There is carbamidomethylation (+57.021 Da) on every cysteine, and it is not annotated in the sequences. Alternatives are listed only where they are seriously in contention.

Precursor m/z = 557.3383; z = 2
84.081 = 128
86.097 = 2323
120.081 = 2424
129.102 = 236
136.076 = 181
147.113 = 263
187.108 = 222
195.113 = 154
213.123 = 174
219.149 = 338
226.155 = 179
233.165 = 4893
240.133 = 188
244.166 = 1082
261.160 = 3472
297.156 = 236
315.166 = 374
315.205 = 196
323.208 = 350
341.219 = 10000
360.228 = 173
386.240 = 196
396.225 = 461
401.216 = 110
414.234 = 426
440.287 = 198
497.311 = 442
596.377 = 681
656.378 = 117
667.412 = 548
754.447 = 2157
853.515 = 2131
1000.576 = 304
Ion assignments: 84.08 [K-NH3 immonium], 86.10 [L/I immonium], 120.08 [F immonium], 129.10 [y1-H2O], 147.11 [y1], 187.11 [internal VS], 195.11 [internal PP], 226.16 [y2-H2O], 233.17 [a2], 244.17 [y2], 261.16 [b2], 315.17 [internal SAVG], 323.21 [y3-H2O], 341.22 [y3], 360.23 [b3], 440.29 [y4], 497.31 [y5], 596.38 [y6], 656.38 [b7-H2O], 667.41 [y7], 754.45 [y8], 853.52 [y9], 1000.58 [y10]
Potential peptides:
1. LFVSAVGVPPK (prob. 99%)
PTMs: none
Chemical formula: C54H88N12O13
Monoisotopic mass: 1112.6594 Da
Matched intensity: 93%

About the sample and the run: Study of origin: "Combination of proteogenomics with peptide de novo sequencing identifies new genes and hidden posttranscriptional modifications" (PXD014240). Sample from Sordaria macrospora. Sample conditions: strain: R19027 (wild type); genotype: wild type; genome: PRJNA391581; material: mycelium; time: 7 days; medium: BMM liquid medium; method: trypsin digestion, pH 8. The protease used was trypsin.